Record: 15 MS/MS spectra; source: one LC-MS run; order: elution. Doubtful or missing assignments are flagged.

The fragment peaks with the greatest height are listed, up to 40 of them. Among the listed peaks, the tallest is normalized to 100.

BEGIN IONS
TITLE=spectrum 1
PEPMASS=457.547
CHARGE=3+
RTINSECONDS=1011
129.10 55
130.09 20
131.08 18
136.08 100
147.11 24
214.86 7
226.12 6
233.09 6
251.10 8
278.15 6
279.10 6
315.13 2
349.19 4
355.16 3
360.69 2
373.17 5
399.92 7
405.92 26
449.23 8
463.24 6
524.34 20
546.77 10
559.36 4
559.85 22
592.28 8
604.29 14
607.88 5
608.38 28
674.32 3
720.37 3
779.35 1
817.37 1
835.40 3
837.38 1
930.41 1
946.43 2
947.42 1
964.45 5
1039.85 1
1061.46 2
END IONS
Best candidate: YDKEDKENAMK (0.99)
Calculated mass: 1369.6184 Da; Intensity explained: 63%; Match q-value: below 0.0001
Annotation: y1-H2O at 129.10, y1-NH3 at 130.09, Y immonium at 136.08, y1 at 147.11, a2 at 251.10, y2 at 278.15, b2 at 279.10, int(ENA) at 315.13, y3 at 349.19, int(DKE-H2O) at 355.16, y6^2 at 360.69, int(DKE) at 373.17, y4 at 463.24, y9^2 at 546.77, y5 at 592.28, y10^2 at 604.29, y6 at 720.37, b6 at 779.35, y7 at 835.40, y8-H2O at 946.43, y8-NH3 at 947.42, y8 at 964.45

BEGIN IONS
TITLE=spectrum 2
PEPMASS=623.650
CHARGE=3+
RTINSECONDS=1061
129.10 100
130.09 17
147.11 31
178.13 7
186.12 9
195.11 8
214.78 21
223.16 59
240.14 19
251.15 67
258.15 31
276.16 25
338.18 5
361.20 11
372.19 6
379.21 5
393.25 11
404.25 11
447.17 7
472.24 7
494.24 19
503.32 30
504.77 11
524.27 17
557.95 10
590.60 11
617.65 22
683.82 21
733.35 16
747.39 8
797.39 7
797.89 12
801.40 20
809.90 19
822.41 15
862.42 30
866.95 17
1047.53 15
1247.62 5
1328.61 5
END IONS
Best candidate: HLQDKAEGKDEDVKEK (0.99)
Calculated mass: 1867.9276 Da; Intensity explained: 82%; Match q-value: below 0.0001
Annotation: y1-H2O at 129.10, y1-NH3 at 130.09, y1 at 147.11, int(GK) at 186.12, a2 at 223.16, b2 at 251.15, y2-H2O at 258.15, y2 at 276.16, b6-H2O^2 at 338.18, b3-H2O at 361.20, int(QDK) at 372.19, b3 at 379.21, y3 at 404.25, b4 at 494.24, y4 at 503.32, y9^2 at 524.27, prec-H2O^3 at 617.65, b12^2 at 683.82, b13^2 at 733.35, y6 at 747.39, b14^2 at 797.39, b14^2 iso1 at 797.89, y14-NH3^2 at 801.40, y14^2 at 809.90, b7 at 822.41, y7 at 862.42, y9 at 1047.53, y11 at 1247.62

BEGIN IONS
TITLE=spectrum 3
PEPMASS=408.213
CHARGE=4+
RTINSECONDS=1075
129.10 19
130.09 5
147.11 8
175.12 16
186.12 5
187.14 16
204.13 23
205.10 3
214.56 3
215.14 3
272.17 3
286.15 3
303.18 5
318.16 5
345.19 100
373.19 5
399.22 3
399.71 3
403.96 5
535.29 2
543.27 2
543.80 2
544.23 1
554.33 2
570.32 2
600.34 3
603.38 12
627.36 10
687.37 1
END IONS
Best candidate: EREEQERKELQR (0.90)
Calculated mass: 1628.8230 Da; Intensity explained: 13%; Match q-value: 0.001
Annotation: y1 at 175.12, b2 at 286.15, y2 at 303.18, prec-NH3^4 at 403.96, y8-NH3^2 at 535.29, b8^2 at 543.27, y8^2 at 543.80, b4 at 544.23

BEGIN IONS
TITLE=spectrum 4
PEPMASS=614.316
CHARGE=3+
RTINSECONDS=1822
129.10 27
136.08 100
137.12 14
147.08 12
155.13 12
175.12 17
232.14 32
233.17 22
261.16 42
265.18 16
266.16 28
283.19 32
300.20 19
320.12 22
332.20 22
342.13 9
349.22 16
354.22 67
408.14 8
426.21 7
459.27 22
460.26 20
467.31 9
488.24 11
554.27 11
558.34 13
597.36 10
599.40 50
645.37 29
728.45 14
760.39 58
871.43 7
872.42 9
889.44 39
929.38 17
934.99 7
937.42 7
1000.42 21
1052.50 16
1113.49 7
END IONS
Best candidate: RGPDQMEDALEPAKKR (0.90)
Calculated mass: 1839.9261 Da; Intensity explained: 22%; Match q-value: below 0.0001
Annotation: y1 at 175.12, a3 at 283.19, y5^2 at 300.20, b4 at 426.21, b5 at 554.27, y5 at 599.40, y6 at 728.45, b8 at 929.38, b9 at 1000.42, b10 at 1113.49

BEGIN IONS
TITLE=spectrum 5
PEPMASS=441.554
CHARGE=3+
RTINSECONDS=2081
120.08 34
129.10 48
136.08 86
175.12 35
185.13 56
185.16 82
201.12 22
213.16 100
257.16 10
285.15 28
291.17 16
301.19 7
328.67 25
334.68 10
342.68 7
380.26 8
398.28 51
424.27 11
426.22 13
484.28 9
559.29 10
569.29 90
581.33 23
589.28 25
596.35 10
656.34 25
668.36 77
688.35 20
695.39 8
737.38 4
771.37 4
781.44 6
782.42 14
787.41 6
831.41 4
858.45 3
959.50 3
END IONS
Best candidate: EAYTAVVYHNR (0.99)
Calculated mass: 1321.6415 Da; Intensity explained: 19%; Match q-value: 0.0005
Annotation: Y immonium at 136.08, y1 at 175.12, y3 at 426.22, y4 at 589.28, y5 at 688.35, y6 at 787.41, y7 at 858.45, y8 at 959.50

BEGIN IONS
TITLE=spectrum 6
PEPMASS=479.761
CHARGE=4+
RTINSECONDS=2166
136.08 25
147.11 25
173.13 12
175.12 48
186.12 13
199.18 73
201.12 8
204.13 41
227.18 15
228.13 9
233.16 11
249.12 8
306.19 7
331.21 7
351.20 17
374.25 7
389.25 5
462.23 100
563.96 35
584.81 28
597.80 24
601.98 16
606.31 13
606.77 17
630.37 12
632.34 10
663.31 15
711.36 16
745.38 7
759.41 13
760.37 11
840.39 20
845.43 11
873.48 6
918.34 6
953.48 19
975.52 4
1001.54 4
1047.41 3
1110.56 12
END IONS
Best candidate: LLGDEEKRPFVEEAKR (0.90)
Calculated mass: 1915.0163 Da; Intensity explained: 35%; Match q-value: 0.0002
Annotation: y1 at 175.12, a2 at 199.18, b2 at 227.18, y3 at 374.25, y14^3 at 563.96, b10-NH3^2 at 584.81, y10^2 at 630.37, y5 at 632.34, y12^2 at 759.41, y14^2 at 845.43, y8 at 975.52

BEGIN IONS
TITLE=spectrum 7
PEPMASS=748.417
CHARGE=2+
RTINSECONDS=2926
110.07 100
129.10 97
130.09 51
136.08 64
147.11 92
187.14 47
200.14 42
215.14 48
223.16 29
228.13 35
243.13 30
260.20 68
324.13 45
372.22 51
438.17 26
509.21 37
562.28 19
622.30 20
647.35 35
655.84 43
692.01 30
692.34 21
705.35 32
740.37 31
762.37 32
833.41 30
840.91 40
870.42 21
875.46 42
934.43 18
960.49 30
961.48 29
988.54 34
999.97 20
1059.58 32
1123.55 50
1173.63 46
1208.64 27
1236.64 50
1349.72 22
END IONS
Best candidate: ATQVFREQYILK (0.90)
Calculated mass: 1494.8195 Da; Intensity explained: 35%; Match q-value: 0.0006
Annotation: y1-H2O at 129.10, y1-NH3 at 130.09, Y immonium at 136.08, y1 at 147.11, y2 at 260.20, b9^2 at 562.28, b8 at 960.49, b9 at 1123.55, a10 at 1208.64, b10 at 1236.64, b11 at 1349.72

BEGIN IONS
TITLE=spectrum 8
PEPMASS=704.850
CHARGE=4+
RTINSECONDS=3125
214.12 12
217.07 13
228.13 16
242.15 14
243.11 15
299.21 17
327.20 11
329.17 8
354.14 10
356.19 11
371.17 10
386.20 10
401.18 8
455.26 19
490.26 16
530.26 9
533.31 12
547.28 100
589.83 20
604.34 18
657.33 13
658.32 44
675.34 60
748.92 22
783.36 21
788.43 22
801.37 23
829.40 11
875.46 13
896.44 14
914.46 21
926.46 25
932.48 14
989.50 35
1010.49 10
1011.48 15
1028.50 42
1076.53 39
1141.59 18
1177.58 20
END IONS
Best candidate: VGGLQGSDSLNIQQNQTSGGSLQGSQQK (0.99)
Calculated mass: 2815.3696 Da; Intensity explained: 85%; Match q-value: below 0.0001
Annotation: b3 at 214.12, int(LN) at 228.13, int(LQ) at 242.15, int(QN) at 243.11, a4 at 299.21, b4 at 327.20, y6-H2O^2 at 329.17, int(NIQ) at 356.19, int(QQN) at 371.17, y3-NH3 at 386.20, int(QGSQ) at 401.18, b5 at 455.26, y4 at 490.26, y5-NH3 at 530.26, y5 at 547.28, y6-H2O at 657.33, y6-NH3 at 658.32, y6 at 675.34, b9-H2O at 783.36, y7 at 788.43, b9 at 801.37, y16-H2O^2 at 829.40, y8 at 875.46, b10-H2O at 896.44, b10 at 914.46, y9 at 932.48, y10 at 989.50, b11-H2O at 1010.49, b11-NH3 at 1011.48, b11 at 1028.50, y11 at 1076.53, b12 at 1141.59, y12 at 1177.58

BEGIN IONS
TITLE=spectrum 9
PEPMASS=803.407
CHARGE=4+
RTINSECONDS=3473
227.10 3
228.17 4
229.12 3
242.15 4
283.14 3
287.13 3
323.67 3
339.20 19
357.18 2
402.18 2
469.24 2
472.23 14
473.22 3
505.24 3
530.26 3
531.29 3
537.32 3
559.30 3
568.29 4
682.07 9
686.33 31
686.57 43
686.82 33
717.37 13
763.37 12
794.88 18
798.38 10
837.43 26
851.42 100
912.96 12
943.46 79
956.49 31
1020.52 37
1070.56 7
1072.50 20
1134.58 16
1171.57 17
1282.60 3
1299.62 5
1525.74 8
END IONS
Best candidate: RHQNLPQEREGEGGLPLQVEPEWRNEL (0.90)
Calculated mass: 3209.5966 Da; Intensity explained: 64%; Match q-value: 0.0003
Annotation: int(EP) at 227.10, int(VE) at 229.12, int(LQ) at 242.15, int(LPQ) at 339.20, y3-H2O at 357.18, y7^2 at 472.23, b14^3 at 530.26, y4 at 531.29, y5 at 717.37, b14^2 at 794.88, b15^2 at 851.42, y7 at 943.46, b17^2 at 956.49, b18^2 at 1020.52, y8 at 1072.50, b20^2 at 1134.58, y9 at 1171.57, y10-NH3 at 1282.60, y10 at 1299.62

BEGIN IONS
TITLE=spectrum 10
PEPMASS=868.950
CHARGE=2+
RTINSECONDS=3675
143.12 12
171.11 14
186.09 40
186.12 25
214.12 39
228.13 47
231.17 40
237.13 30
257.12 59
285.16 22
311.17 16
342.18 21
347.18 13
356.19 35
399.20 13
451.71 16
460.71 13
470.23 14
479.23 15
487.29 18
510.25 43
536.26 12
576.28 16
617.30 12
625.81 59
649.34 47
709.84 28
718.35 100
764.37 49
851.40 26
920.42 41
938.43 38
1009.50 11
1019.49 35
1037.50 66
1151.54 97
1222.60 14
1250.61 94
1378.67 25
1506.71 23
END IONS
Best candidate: HVQNGLDSSVNVQGAVL (0.99)
Calculated mass: 1735.8853 Da; Intensity explained: 92%; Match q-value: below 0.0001
Annotation: int(GL-CO) at 143.12, int(GL) at 171.11, int(QG) at 186.09, int(VN-CO) at 186.12, int(VN) at 214.12, int(VQ) at 228.13, y2 at 231.17, b2 at 237.13, int(QGA) at 257.12, int(NGL) at 285.16, int(VQN) at 342.18, b3-H2O at 347.18, int(VQGA) at 356.19, int(VQNG) at 399.20, b9-H2O^2 at 460.71, b4 at 479.23, b10-H2O^2 at 510.25, b5 at 536.26, b11^2 at 576.28, b12-NH3^2 at 617.30, b12^2 at 625.81, b6 at 649.34, b14-NH3^2 at 709.84, b14^2 at 718.35, b7 at 764.37, b8 at 851.40, b9-H2O at 920.42, b9 at 938.43, a10 at 1009.50, b10-H2O at 1019.49, b10 at 1037.50, b11 at 1151.54, b12 at 1250.61, b13 at 1378.67

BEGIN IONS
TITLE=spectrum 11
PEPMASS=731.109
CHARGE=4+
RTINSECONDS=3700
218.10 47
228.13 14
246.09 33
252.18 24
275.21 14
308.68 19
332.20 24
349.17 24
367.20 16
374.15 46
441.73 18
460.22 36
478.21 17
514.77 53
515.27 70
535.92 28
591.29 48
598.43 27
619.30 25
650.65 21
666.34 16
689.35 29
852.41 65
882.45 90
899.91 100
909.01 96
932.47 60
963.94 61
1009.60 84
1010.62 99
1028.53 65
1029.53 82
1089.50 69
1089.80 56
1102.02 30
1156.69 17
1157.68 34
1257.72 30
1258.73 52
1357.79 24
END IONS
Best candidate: QQERLEEREQDIEDQLYKLESDK (0.90)
Calculated mass: 2920.4050 Da; Intensity explained: 22%; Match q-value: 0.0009
Annotation: y3 at 349.17, y7^2 at 441.73, y4 at 478.21, y5 at 591.29, y7 at 882.45, b14^2 at 899.91, b15^2 at 963.94, b17^2 at 1102.02

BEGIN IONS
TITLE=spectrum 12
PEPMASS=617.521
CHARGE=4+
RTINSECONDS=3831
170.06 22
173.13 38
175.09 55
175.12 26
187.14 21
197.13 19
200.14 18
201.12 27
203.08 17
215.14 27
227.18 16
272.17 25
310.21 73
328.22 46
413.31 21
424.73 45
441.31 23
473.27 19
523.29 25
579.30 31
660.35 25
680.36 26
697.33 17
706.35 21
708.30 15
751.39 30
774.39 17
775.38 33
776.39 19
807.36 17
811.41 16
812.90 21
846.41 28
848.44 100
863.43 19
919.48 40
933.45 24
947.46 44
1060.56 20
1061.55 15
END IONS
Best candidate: AMTWSHNDMWM[+15.9949]LTADHGGYVK (0.80); AMTWSHNDM[+15.9949]WMLTADHGGYVK (0.10)
Same sequence; the site is what is uncertain.
Annotation for the leading candidate: a2 at 175.09, b2 at 203.08, y5 at 523.29, y6 at 660.35, y12^2 at 697.33, y7 at 775.38, y8 at 846.41, y9 at 947.46

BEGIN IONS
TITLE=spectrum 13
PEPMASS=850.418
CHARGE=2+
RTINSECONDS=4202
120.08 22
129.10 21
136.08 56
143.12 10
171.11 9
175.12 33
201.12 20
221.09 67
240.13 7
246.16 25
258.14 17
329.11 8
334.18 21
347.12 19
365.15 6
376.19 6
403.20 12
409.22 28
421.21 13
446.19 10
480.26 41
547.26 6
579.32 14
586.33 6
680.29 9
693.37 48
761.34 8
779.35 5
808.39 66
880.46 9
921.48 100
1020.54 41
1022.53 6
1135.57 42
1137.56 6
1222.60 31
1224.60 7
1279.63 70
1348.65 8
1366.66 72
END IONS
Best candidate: YGLSGSDVLDNVAYAR (0.99)
Calculated mass: 1698.8213 Da; Intensity explained: 89%; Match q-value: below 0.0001
Annotation: Y immonium at 136.08, int(GL-CO) at 143.12, int(GL) at 171.11, y1 at 175.12, int(LS) at 201.12, b2 at 221.09, int(GLS-H2O) at 240.13, y2 at 246.16, int(GLS) at 258.14, b3 at 334.18, int(SGSD) at 347.12, b4-H2O at 403.20, y3 at 409.22, b4 at 421.21, y4 at 480.26, b6-H2O at 547.26, y5 at 579.32, b7 at 680.29, y6 at 693.37, b8-H2O at 761.34, b8 at 779.35, y7 at 808.39, y8 at 921.48, y9 at 1020.54, y10 at 1135.57, y11 at 1222.60, y12 at 1279.63, y13-H2O at 1348.65, y13 at 1366.66

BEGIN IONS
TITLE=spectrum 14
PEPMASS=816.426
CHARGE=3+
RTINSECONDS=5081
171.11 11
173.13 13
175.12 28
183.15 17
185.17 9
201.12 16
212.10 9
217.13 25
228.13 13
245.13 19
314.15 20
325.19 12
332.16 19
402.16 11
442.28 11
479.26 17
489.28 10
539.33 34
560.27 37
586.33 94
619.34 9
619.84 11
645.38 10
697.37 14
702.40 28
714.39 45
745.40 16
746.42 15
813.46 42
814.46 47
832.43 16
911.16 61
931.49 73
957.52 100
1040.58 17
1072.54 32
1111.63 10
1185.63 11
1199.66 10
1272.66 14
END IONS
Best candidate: KMLGSVESVPFSLDPNTAAGWLK (0.90)
Calculated mass: 2446.2566 Da; Intensity explained: 38%; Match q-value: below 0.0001
Annotation: int(PFS-H2O) at 314.15, int(PFS) at 332.16, y9^2 at 479.26, int(PFSLD) at 560.27, y6 at 645.38, b7 at 745.40, y7 at 746.42, b8 at 832.43, b9 at 931.49, y9 at 957.52, y10 at 1072.54, y11 at 1185.63, y12 at 1272.66

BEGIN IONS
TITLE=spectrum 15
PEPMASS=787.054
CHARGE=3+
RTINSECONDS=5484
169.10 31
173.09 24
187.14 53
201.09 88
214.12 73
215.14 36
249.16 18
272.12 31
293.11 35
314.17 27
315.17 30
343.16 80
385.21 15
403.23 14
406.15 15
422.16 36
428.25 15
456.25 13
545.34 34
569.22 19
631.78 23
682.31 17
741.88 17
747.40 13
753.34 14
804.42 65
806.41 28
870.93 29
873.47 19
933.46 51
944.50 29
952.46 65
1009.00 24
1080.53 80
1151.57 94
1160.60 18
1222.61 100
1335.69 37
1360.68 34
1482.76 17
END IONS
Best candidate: AAAEIYEEFLAAFEGSDGNKVK (0.99)
Calculated mass: 2358.1380 Da; Intensity explained: 79%; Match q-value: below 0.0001
Annotation: int(AE-CO) at 173.09, int(AE) at 201.09, b3 at 214.12, int(AAE) at 272.12, int(YE) at 293.11, int(AEI) at 314.17, a4 at 315.17, b4 at 343.16, int(AAEI) at 385.21, int(FLAA) at 403.23, int(YEE) at 422.16, a5 at 428.25, b5 at 456.25, y5 at 545.34, int(YEEF) at 569.22, y14^2 at 741.88, y7 at 747.40, y8 at 804.42, y15^2 at 806.41, y16^2 at 870.93, y9 at 933.46, y17^2 at 952.46, y18^2 at 1009.00, y10 at 1080.53, y11 at 1151.57, y12 at 1222.61, y13 at 1335.69, y14 at 1482.76

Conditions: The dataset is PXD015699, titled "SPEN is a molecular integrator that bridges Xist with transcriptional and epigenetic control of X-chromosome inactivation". The biological material was derived from Mus musculus. The sample: material: nuclear extract; extract: GFP-trap immunoprecipitate. Proteins were subjected to digestion with trypsin. The peptide ions were fragmented by HCD; the mass spectrometer was Q Exactive HF-X.